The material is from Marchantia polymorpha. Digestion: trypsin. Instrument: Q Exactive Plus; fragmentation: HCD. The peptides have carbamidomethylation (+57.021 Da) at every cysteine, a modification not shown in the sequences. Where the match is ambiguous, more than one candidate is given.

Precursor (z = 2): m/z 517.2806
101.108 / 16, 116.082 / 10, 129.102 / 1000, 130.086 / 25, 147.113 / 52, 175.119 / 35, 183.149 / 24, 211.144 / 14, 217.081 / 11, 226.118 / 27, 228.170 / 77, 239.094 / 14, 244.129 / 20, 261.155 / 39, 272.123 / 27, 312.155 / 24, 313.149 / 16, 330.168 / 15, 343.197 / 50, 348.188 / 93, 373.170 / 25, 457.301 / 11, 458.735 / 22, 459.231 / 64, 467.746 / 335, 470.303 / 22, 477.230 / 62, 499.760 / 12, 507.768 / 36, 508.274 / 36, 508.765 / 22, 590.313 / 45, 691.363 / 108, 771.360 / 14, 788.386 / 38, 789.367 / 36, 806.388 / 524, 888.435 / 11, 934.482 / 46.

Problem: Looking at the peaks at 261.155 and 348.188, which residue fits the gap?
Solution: Observed difference: 87.033. Matching residue: serine (S). Residue mass: 87.032.

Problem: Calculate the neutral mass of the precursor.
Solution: Mass (neutral) 1032.547 Da, computed as (m/z − 1.00728) × 2.

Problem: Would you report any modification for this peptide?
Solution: Modifications to report: none.

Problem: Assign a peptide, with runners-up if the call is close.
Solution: VKDTLESNK
Reliability: 99%
Next best: none

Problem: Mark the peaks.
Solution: {"101.108": "immonium K", "129.102": "y1-H2O", "130.086": "y1-NH3", "147.113": "y1", "211.144": "b2-NH3", "217.081": "internal DT", "228.170": "b2", "244.129": "y2-NH3", "261.155": "y2", "312.155": "internal DTL-H2O", "330.168": "internal DTL", "343.197": "b3", "348.188": "y3", "458.735": "y8-H2O++", "459.231": "y8-NH3++", "467.746": "y8++", "477.230": "y4", "508.274": "parent-H2O++", "508.765": "parent-NH3++", "590.313": "y5", "691.363": "y6", "789.367": "y7-NH3", "806.388": "y7", "934.482": "y8"}

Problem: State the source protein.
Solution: Tyrosinase copper-binding domain-containing protein (AXG93_4027s1110, A0A176W5U5), residues 708 to 716; it is shared, with other genes numbering 3.

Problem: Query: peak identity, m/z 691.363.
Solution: Peak at m/z 691.363, assigned y6: the last 6 residues (TLESNK), charge 1+.

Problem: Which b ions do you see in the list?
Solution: b2 and b3.